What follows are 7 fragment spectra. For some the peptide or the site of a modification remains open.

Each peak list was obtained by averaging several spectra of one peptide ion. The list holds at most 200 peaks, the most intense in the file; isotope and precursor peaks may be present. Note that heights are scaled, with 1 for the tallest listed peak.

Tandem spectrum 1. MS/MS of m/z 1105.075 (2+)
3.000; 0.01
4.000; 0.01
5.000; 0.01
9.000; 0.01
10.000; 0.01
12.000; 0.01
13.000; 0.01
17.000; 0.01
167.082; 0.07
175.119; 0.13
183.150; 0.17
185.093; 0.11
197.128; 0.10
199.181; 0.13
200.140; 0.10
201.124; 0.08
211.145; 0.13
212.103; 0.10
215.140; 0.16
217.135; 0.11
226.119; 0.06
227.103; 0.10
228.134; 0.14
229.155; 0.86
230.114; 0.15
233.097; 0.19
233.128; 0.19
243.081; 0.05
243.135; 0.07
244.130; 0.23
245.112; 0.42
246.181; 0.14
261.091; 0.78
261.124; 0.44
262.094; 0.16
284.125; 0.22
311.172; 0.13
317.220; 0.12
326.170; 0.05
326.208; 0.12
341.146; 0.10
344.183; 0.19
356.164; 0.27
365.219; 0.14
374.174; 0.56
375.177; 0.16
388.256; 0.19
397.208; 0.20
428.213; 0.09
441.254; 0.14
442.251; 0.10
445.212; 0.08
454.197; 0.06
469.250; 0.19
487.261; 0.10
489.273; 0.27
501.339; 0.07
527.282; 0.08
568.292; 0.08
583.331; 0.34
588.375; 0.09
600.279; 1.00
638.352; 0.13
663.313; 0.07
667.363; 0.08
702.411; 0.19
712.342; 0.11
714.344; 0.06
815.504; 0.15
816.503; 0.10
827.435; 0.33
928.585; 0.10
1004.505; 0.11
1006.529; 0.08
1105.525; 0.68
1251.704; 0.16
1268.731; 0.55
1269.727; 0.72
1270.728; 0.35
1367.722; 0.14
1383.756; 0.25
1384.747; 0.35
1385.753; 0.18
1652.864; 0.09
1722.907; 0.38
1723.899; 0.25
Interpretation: E(-18.01)MLIADGIDPN(+0.98)ELLNSLAAVK [99%]
Mods: cyclisation to pyroglutamate on E1 and deamidation on N11; Cleavages seen: 14 of 20; Order not fixed by the main ion series: E1-M2, A5-G7, P10-E12, V20-K21
Peak labels:
y2-NH3 229.155
y12 1269.727
y17-H2O 1722.907
y13 1384.747
y12 M+1 1270.728
b3 356.164
y17-H2O M+1 1723.899
y7 702.411
b4 469.250
y4 388.256
y13 M+1 1385.753
y12-H2O 1251.704
y8 815.504
y13-NH3 1367.722
a4 441.254
y2 246.181
y3 317.220
b7 712.342
y8 M+1 816.503
y9 928.585
y16-NH3 1652.864
y6 588.375
int. PN(+0.98)ELL 568.292
y5 501.339
int. IDP 326.170
b2 243.081

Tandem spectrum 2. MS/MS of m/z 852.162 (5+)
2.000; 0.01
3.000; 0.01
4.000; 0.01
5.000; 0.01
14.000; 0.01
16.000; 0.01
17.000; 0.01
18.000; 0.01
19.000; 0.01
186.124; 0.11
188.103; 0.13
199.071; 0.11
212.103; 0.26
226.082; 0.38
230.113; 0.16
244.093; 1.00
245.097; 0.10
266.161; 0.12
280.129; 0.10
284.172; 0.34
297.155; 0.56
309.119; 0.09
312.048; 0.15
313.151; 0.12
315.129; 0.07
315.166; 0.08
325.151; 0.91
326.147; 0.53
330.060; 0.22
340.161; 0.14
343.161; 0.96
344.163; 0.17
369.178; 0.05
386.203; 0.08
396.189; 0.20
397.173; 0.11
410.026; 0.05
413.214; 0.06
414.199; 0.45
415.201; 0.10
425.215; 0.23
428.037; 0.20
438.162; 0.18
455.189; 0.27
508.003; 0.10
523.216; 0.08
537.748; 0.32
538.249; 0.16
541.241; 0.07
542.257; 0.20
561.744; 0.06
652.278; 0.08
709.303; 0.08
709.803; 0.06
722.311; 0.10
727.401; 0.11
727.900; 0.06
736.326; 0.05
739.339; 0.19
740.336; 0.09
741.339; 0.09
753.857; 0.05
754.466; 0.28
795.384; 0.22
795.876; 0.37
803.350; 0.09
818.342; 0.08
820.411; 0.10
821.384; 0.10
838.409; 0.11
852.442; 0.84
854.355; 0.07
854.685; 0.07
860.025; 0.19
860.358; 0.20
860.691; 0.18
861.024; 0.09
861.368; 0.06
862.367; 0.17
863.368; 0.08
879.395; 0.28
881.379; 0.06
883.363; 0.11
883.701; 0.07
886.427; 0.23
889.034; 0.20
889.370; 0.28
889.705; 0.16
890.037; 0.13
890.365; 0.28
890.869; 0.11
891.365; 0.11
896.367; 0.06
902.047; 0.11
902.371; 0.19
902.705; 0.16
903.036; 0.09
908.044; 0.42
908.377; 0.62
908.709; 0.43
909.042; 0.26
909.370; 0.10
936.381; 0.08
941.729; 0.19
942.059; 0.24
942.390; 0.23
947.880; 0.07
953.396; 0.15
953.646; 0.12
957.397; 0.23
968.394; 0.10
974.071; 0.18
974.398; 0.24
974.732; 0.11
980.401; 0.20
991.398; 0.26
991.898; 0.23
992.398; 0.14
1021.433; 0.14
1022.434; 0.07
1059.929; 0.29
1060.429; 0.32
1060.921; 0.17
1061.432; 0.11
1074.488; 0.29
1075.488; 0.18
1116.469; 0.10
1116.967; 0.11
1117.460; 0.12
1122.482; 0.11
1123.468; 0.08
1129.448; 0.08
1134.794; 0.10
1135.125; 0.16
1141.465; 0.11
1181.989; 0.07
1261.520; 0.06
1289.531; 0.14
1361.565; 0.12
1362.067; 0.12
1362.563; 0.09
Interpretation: E(-18.01)NVAPN(+0.98)NVDNNGVNTGSGGTMLHSDGSSMNNDGMTKDEEHK [45%]; else E(-18.01)NVAPNN(+0.98)VDNNGVNTGSGGTMLHSDGSSMNNDGMTKDEEHK [40%]; else E(-18.01)NVAPNNVDNN(+0.98)GVNTGSGGTMLHSDGSSMNNDGMTKDEEHK [10%]
The doubt is over which residue is modified.
Peak labels, assuming the first:
b3 325.151
y26³⁺ M+1 908.377
a3 297.155
y26³⁺ M+2 908.709
y26³⁺ 908.044
b2 226.082
y2 284.172
y9²⁺ 537.748
y19²⁺ M+1 1060.429
y19²⁺ 1059.929
y9 1074.488
y16²⁺ 890.365
y25³⁺ M+1 889.370
y26³⁺ M+3 909.042
y18²⁺ 991.398
y27³⁺ M+1 942.059
y7 886.427
y27³⁺ M+2 942.390
y18²⁺ M+1 991.898
y24³⁺ M+1 860.358
b4 396.189
y4 542.257
y25³⁺ 889.034
y24³⁺ 860.025
y27³⁺ 941.729
y24³⁺ M+2 860.691
y9 M+1 1075.488
y19²⁺ M+2 1060.921
y9²⁺ M+1 538.249
y25³⁺ M+2 889.705
y18²⁺ M+2 992.398
y24²⁺ 1289.531
y25³⁺ M+3 890.037
y26²⁺ M+1 1362.067
y26²⁺ 1361.565
y2-H2O 266.161
y20²⁺ M+2 1117.460
y16²⁺ M+2 891.365
y19²⁺ M+3 1061.432
y20²⁺ M+1 1116.967
y16²⁺ M+1 890.869
y10³⁺ 397.173
b7 722.311
b8 821.384
y20²⁺ 1116.469
y24³⁺ M+3 861.024
y26²⁺ M+2 1362.563
y12²⁺ 709.303
y11²⁺ 652.278
y14²⁺ 818.342
int. VNT 315.166
y17²⁺ 947.880
y3 413.214
y12²⁺ M+1 709.803

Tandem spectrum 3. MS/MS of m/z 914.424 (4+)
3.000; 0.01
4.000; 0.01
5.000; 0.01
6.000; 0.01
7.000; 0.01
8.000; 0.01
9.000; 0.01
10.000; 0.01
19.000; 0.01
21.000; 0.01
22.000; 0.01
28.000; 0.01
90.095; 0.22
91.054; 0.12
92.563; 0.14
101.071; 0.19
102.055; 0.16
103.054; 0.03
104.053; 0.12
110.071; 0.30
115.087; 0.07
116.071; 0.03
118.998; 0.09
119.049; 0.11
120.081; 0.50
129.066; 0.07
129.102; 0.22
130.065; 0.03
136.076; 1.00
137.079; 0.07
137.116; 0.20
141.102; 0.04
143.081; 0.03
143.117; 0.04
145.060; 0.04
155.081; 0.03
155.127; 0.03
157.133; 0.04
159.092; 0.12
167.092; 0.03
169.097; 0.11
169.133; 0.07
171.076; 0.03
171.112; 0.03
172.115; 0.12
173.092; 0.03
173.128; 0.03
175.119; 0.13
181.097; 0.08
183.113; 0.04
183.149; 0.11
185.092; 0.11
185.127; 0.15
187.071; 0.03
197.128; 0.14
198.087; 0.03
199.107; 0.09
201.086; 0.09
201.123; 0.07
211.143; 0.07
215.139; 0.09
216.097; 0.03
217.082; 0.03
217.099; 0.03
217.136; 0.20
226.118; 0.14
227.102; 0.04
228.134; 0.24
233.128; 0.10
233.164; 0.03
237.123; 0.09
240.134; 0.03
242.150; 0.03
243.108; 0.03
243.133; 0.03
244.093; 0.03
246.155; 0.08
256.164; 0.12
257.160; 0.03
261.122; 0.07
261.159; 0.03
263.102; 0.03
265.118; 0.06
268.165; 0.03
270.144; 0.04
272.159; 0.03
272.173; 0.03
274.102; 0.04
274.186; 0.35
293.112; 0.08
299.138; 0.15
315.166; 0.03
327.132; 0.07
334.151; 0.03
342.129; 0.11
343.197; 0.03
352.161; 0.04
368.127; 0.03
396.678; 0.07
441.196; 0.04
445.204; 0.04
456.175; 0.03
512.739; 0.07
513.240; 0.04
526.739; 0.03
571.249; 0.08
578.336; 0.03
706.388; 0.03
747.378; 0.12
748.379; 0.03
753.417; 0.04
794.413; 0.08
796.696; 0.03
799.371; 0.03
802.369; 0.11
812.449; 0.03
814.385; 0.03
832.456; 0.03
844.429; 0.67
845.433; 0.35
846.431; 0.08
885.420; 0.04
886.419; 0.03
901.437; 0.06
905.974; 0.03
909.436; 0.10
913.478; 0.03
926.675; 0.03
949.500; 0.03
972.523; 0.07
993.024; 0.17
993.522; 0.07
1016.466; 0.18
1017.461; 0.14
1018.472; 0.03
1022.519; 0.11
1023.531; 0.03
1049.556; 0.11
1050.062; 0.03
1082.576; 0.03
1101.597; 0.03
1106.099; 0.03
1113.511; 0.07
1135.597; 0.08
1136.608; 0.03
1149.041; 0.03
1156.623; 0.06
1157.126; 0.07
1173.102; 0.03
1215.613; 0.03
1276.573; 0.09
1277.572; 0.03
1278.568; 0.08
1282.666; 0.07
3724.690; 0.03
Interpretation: E(-18.01)IPDEVHVDPYLCTYYYEIN(+0.98)N(+0.98)QKPPFNDVR [90%]
Mods: cyclisation to pyroglutamate on E1, deamidation on N20 and deamidation on N21; Cleavages seen: 11 of 29; Order not fixed by the main ion series: E1-H7, L12-N20, N21-Q22, P25-D28
Peak labels:
Imm-Y 136.076
y7 844.429
Imm-F 120.081
y7 M+1 845.433
y2 274.186
Imm-H 110.071
Imm-Q 101.071
b9 1016.466
Imm-E 102.055
a2 197.128
b9 M+1 1017.461
y1 175.119
y6 747.378
b7 802.369
int. PDE 342.129
b11 1276.573
y7 M+2 846.431
int. PPFND 571.249
b10 1113.511
Imm-Y M+1 137.079
y8 972.523
b8 901.437
int. PDEV 441.196
int. HVD 352.161
b11 M+1 1277.572
y9-H2O 1082.576
y2-NH3 257.160
b9 M+2 1018.472
int. YYE 456.175
y6 M+1 748.379
int. CTY 368.127
y10 1215.613

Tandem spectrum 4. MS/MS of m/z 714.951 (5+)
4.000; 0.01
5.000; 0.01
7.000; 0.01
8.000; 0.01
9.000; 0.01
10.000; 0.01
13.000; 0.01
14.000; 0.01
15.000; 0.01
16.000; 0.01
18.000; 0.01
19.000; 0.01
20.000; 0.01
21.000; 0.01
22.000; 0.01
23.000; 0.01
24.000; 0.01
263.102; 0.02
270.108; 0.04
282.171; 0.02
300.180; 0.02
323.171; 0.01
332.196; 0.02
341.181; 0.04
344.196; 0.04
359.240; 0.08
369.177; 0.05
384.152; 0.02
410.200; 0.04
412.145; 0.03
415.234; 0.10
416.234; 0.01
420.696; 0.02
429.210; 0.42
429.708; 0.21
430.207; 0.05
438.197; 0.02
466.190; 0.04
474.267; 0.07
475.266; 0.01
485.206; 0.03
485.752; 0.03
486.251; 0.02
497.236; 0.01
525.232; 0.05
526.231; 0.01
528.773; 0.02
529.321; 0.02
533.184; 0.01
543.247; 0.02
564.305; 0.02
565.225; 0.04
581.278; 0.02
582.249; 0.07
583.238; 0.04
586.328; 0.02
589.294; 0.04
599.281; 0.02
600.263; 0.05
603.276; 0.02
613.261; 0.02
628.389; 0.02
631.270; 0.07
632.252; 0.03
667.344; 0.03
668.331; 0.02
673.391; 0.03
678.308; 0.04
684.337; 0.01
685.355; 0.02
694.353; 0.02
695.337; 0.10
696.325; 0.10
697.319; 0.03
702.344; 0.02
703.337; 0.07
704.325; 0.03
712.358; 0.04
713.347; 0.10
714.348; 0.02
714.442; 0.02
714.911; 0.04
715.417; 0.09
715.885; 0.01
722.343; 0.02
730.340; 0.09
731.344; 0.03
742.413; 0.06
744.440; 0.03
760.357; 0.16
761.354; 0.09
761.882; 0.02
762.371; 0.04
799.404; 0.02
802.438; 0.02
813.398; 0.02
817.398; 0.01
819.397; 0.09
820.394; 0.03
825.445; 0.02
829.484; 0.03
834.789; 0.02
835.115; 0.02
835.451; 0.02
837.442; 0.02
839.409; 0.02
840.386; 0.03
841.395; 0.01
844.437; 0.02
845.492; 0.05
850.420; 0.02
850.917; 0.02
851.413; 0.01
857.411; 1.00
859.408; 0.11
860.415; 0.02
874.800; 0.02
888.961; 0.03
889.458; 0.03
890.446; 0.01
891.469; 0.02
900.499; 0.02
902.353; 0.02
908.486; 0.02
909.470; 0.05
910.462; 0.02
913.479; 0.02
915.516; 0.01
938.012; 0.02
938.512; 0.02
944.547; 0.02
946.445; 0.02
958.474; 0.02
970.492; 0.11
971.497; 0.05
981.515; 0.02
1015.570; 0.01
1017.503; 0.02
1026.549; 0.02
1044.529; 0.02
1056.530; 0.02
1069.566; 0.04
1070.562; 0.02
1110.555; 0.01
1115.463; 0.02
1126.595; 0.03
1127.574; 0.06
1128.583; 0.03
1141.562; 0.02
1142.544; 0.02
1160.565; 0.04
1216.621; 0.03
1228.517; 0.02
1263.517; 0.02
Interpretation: EAN(+0.98)NLGIPVFAIVDTNSDPDGVDFVIPGNDDAIR [45%]; else EANN(+0.98)LGIPVFAIVDTNSDPDGVDFVIPGNDDAIR [40%]
The doubt is over which residue is modified.
Peak labels, assuming the first:
y8 857.411
y8²⁺ 429.210
y8²⁺ M+1 429.708
y7 760.357
y9 970.492
b7-NH3 696.325
int. PVFA 415.234
b7 713.347
b7-H2O 695.337
y7 M+1 761.354
y3 359.240
b6-H2O 582.249
y6 703.337
int. PDGVDF 631.270
y4 474.267
b11 1127.574
b5-H2O 525.232
y9 M+1 971.497
b9 909.470
b6 600.263
int. PDGV 369.177
y8²⁺ M+2 430.207
y5 589.294
b6-NH3 583.238
int. PDG 270.108
y7 M+2 762.371
y10 1069.566
int. PVF 344.196
y9²⁺ 485.752
y8-NH3 840.386
b11 M+1 1128.583
b7-NH3 M+1 697.319
b4-H2O 412.145
int. DF 263.102
y10 M+1 1070.562
b9 M+1 910.462
y16²⁺ 850.420
y16²⁺ M+1 850.917
b7 M+1 714.348
int. FAI 332.196
b10 1056.530
a7 685.355
int. PGND 384.152
b5 543.247
y8-H2O 839.409
y9²⁺ M+1 486.251
y8-NH3²⁺ 420.696
int. PVFA M+1 416.234
y8-NH3 M+1 841.395
b5-H2O M+1 526.231
y16²⁺ M+2 851.413
b11-NH3 1110.555
y4 M+1 475.266

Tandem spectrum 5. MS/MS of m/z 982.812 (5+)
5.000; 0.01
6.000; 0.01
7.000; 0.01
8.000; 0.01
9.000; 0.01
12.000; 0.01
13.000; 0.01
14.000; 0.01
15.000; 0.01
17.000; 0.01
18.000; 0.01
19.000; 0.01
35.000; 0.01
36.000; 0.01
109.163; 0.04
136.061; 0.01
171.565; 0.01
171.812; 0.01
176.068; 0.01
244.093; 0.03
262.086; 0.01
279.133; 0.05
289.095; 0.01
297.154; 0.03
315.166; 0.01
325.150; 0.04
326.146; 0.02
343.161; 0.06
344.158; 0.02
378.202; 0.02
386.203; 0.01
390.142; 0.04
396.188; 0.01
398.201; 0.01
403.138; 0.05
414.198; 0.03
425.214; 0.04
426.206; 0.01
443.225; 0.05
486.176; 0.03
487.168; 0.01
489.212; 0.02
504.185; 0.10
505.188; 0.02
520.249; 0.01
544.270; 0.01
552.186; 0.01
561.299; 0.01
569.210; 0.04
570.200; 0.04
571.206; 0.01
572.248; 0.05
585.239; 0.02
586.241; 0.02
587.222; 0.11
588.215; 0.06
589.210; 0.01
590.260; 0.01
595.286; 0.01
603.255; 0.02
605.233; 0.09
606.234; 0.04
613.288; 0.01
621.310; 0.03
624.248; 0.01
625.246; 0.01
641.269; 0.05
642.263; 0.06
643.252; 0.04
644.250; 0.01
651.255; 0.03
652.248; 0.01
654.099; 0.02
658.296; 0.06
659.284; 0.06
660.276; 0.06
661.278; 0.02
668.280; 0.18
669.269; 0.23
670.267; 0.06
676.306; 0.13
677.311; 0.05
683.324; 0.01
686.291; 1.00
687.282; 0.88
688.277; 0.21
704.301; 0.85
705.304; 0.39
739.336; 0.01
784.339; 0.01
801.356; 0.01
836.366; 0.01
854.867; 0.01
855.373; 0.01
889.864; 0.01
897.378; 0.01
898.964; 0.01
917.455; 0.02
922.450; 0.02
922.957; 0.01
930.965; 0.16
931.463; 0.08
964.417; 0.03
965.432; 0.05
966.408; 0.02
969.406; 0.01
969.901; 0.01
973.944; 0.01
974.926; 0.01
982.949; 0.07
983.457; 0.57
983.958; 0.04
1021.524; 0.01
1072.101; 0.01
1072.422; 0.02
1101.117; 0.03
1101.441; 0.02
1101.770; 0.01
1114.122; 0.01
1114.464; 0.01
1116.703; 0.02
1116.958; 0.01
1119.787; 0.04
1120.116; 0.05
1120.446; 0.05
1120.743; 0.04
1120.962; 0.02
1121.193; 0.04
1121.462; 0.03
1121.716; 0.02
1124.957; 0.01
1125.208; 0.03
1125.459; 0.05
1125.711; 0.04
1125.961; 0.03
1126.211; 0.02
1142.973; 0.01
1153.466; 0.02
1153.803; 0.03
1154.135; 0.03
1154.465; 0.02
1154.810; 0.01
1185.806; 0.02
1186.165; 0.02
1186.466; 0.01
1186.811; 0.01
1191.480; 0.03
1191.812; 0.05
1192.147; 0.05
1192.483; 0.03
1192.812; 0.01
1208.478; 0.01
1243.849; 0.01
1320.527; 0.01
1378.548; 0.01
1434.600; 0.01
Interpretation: ENVAPNNVDNN(+0.98)GVNTGSGGTMLHSDGSSMN(+0.98)NDGMTKDEEHKNTMC(+57.02)K [10%]; else ENVAPN(+0.98)NVDNN(+0.98)GVNTGSGGTMLHSDGSSMNNDGMTKDEEHKNTMC(+57.02)K [5%]; else ENVAPNNVDNN(+0.98)GVN(+0.98)TGSGGTMLHSDGSSMNNDGMTKDEEHKNTMC(+57.02)K [5%]; else ENVAPNNVDN(+0.98)N(+0.98)GVNTGSGGTMLHSDGSSMNNDGMTKDEEHKNTMC(+57.02)K [5%]; else other [75%]
The doubt is over which residue is modified.
Peak labels, assuming the first:
b3 343.161
y31³⁺ M+1 1120.116
y31³⁺ M+2 1120.446
y33³⁺ M+1 1191.812
y33³⁺ M+2 1192.147
b3-H2O 325.150
y31³⁺ 1119.787
b2 244.093
y33³⁺ M+3 1192.483
b4 414.198
y32³⁺ M+2 1154.135
y33³⁺ 1191.480
y32³⁺ M+1 1153.803
y32³⁺ 1153.466
y32³⁺ M+3 1154.465
b3 M+1 344.158
b4-H2O 396.188
y16²⁺ 969.406
y14²⁺ 854.867
y16²⁺ M+1 969.901
a3 315.166
a4 386.203
b7 739.336
b14-H2O 1434.600
y14²⁺ M+1 855.373

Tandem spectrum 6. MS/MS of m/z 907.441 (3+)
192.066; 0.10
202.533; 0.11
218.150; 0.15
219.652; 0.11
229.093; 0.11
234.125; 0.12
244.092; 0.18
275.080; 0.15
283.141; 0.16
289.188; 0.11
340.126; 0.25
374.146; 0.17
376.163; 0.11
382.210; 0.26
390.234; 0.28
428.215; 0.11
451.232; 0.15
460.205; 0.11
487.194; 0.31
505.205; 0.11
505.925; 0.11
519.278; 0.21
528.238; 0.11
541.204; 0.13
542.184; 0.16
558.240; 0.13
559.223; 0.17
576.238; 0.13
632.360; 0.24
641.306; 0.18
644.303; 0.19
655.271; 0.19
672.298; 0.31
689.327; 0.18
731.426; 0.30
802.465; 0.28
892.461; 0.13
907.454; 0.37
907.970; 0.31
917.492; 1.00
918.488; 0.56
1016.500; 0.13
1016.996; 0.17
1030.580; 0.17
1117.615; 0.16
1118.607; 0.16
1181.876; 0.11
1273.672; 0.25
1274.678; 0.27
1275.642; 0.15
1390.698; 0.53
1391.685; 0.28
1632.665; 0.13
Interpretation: ENNFALPAVN(+0.98)C(+57.02)VGTDSIN(+0.98)AVLETAAK [99%]
Mods: deamidation on N10, carbamidomethylation on C11 and deamidation on N18; Cleavages seen: 15 of 25; Order not fixed by the main ion series: E1-N2, N3-F4, P7-V12, G13-D15, A25-K26
Peak labels:
y9 917.492
y9 M+1 918.488
y14 1390.698
b4-H2O 487.194
b6-NH3 672.298
y7 731.426
y8 802.465
y14 M+1 1391.685
y4 390.234
b3-H2O 340.126
y6 632.360
y5 519.278
b2 244.092
b6 689.327
y10 1030.580
y20²⁺ M+1 1016.996
b5-NH3 559.223
y11 M+1 1118.607
y11 1117.615
y2 218.150
y20²⁺ 1016.500
b5 576.238
y3 289.188
int. NNF 376.163
int. NN 229.093
b4 505.205

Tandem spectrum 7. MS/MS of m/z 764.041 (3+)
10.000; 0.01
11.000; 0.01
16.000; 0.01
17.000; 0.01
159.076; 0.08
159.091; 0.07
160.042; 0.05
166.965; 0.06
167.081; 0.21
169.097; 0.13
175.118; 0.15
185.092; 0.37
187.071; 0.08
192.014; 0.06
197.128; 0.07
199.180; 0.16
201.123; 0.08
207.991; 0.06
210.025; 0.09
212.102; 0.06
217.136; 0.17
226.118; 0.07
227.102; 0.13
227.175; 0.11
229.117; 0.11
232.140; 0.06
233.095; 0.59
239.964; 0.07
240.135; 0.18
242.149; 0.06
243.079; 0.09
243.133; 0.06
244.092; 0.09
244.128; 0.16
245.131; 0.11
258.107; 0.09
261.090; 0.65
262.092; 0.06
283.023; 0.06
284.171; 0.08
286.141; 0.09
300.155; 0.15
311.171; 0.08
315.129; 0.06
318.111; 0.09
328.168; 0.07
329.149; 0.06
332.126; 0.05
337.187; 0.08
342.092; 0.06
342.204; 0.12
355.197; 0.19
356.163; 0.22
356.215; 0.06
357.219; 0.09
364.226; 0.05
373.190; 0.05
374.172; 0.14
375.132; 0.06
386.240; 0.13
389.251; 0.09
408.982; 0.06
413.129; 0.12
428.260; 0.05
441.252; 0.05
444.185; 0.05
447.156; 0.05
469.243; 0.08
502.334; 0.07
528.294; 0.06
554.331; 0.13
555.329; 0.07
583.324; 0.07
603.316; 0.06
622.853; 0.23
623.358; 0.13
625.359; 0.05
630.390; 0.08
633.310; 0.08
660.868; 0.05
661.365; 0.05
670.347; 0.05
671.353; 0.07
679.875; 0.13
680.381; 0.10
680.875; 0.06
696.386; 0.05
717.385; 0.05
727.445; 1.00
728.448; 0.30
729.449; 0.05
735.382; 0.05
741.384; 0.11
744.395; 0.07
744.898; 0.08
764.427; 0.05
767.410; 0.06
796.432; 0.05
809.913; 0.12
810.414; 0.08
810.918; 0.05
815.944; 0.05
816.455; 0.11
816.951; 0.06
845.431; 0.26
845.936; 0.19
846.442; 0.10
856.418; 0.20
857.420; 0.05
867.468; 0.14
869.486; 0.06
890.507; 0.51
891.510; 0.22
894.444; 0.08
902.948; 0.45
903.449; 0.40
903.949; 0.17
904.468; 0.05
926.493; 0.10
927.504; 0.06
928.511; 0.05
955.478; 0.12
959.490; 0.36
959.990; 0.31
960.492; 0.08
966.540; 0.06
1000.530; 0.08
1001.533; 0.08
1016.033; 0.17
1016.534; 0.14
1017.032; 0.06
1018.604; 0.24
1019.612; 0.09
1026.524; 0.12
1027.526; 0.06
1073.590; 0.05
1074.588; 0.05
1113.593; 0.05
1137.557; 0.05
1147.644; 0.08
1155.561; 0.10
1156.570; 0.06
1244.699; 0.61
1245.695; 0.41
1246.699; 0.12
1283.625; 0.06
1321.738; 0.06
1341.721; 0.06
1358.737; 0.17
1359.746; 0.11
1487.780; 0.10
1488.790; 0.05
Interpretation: E(-18.01)MLLDAM(+15.99)EN(+0.98)PEKYPQLTIR [99%]
Mods: cyclisation to pyroglutamate on E1, oxidation on M7 and deamidation on N9; Cleavages seen: 12 of 18; Order not fixed by the main ion series: E1-M2, D5-N9, T17-I18
Peak labels:
y6 727.445
y10 1244.699
y7 890.507
y10 M+1 1245.695
y6 M+1 728.448
y8 1018.604
y10²⁺ 622.853
y7 M+1 891.510
b3 356.163
int. PEK 355.197
y1 175.118
int. LDA 300.155
y10²⁺ M+1 623.358
y10 M+2 1246.699
int. LLD 342.204
b2 243.079
y3 389.251
y8 M+1 1019.612
int. PEK-H2O 337.187
y9 1147.644
y5 630.390
b4 469.243
y4 502.334
a3 328.168
y11-H2O 1341.721
y6²⁺ 364.226
a4 441.252
y6 M+2 729.449

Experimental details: Sample organism: Escherichia coli. Fragmentation was carried out by HCD.